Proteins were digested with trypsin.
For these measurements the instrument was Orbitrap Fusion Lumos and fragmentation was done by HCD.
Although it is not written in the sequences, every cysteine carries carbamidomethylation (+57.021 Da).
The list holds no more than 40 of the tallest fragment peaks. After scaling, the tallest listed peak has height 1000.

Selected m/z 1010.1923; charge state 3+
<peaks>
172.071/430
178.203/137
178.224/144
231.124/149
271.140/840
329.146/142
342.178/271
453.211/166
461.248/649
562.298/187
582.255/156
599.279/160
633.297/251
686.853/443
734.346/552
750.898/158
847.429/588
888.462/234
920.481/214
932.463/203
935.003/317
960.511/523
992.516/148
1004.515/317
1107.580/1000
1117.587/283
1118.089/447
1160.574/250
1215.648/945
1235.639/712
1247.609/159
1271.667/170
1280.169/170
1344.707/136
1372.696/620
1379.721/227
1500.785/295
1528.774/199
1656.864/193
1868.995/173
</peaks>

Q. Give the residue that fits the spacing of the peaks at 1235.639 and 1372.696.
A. It works out to 137.057, which fits histidine (H) (residue mass 137.059).

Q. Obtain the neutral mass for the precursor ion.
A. Using (m/z − 1.00728) × 3, the mass is 3027.555 Da.

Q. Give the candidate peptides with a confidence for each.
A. NGVAQEPVHLDSPAIKHQFLLTGDTQGR
Probability: 99%

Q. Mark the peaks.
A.
172.071  b2
231.124  y4(2+)
271.140  b3
329.146  int(AQE)
342.178  b4
453.211  b5-NH3
461.248  y4
562.298  int(PVHLD)
582.255  b6-NH3
599.279  b6
633.297  y6
686.853  y12(2+)
734.346  y7
750.898  y13(2+)
847.429  y8
888.462  b17-H2O(2+)
932.463  b9
935.003  y17(2+)
960.511  y9
992.516  y18(2+)
1004.515  p-NH3(3+)
1107.580  y10
1117.587  y20(2+)
1118.089  y20(2+) iso1
1160.574  b11
1215.648  y22(2+)
1235.639  y11
1247.609  b12
1271.667  y23-NH3(2+)
1280.169  y23(2+)
1372.696  y12
1379.721  y25(2+)
1500.785  y13
1528.774  b15
1656.864  b16
1868.995  y17

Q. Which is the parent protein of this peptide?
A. Alpha-1-B glycoprotein (A1BG, F7FJQ0), residues 111 to 138; number of other genes with the same peptide: 1.

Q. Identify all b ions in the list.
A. b2, b3, b4, b6, b9, b11, b12, b15 and b16.

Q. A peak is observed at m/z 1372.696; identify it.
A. The ion y12 gives the peak at m/z 1372.696; it corresponds to the last 12 residues (HQFLLTGDTQGR), charge 1+.

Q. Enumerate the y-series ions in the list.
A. y4, y6, y7, y8, y9, y10, y11, y12, y13, y17, y18, y20, y22, y23 and y25.